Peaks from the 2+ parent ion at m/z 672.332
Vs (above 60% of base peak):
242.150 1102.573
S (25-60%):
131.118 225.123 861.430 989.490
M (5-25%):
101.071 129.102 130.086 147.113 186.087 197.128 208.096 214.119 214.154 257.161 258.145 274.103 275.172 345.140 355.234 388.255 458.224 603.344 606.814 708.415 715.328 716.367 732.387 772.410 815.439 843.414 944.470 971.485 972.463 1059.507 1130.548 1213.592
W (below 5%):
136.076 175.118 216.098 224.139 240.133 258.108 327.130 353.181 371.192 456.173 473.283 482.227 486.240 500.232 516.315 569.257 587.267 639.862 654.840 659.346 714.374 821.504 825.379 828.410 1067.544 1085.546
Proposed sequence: unknown
Neutral mass: 1342.649 Da

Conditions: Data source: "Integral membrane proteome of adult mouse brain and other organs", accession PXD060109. organism=Mus musculus. Sample conditions: genotype: wild type; material: bladder; extract: integral membrane fraction (carbonate-extracted); time: adult. Protease for the digest: trypsin.